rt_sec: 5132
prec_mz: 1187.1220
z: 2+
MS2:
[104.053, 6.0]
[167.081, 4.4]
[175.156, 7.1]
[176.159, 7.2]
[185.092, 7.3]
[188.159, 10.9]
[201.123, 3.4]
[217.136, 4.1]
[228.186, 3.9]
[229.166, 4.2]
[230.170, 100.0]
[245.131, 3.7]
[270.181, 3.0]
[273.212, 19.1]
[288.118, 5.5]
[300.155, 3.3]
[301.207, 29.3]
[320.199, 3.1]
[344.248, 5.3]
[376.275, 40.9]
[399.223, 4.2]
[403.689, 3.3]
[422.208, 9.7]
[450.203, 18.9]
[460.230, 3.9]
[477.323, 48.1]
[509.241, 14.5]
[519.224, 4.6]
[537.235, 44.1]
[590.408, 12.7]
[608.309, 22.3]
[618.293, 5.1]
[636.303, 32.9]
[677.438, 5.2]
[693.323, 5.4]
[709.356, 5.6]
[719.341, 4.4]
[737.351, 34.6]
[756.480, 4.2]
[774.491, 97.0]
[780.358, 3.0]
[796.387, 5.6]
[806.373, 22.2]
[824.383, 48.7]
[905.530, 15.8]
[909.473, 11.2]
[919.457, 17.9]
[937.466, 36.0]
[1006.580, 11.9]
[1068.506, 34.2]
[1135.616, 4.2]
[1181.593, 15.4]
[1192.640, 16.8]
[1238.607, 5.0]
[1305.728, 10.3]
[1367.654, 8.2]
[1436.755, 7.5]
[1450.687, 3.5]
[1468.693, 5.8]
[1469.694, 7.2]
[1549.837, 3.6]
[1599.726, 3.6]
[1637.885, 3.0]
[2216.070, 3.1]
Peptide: [+229.1629]-AC[+45.9877]SVTSLMLGETMPSITK[+229.1629], firm
Matched intensity: 93% | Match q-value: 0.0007 | Protein's organism: Oryctolagus cuniculus | Observed mass: 2372.229 Da | Termini: one end was not made by the enzyme
Ions assigned: 376.28 is y1, 477.32 is y2, 590.41 is y3, 677.44 is y4, 774.49 is y5, 905.53 is y6, 1006.58 is y7, 1135.62 is y8, 1192.64 is y9, 1305.73 is y10, 1436.76 is y11, 1549.84 is y12, 301.21 is b1, 450.20 is b2, 537.24 is b3, 636.30 is b4, 737.35 is b5, 824.38 is b6, 937.47 is b7, 1068.51 is b8, 1181.59 is b9, 1238.61 is b10, 1367.65 is b11, 1468.69 is b12, 756.48 is y5-H2O, 519.22 is b3-H2O, 618.29 is b4-H2O, 719.34 is b5-H2O, 806.37 is b6-H2O, 919.46 is b7-H2O, 1450.69 is b12-H2O, 273.21 is a1, 422.21 is a2, 509.24 is a3, 608.31 is a4, 709.36 is a5, 796.39 is a6, 909.47 is a7, 167.08 is PS-H2O internal, 185.09 is PS internal, 201.12 is VT internal, 217.14 is LM-CO internal, 245.13 is LM internal, 288.12 is GET internal, 300.16 is LGE internal, 399.22 is PSIT internal, 104.05 is imm M, 230.17 is cleaved tag, 1469.69 is b12 iso1

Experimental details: The sample was sourced from Oryctolagus cuniculus. LV myocardium lysed in SDC/urea, TCEP/MMTS, acetone precipitation, Lys-C/trypsin digestion, TMT 10-plex labelling and pooling, high-pH reversed-phase fractionation, microflow (HALO C18, 1 mm) or nanoflow LC on Q Exactive Plus, positive mode MS2. Sample conditions: strain: New Zealand White; material: left ventricular myocardium; tmt channels: daunorubicin-treated and saline control, 3 animals each. Digestion enzyme: trypsin. The fragments were produced by HCD.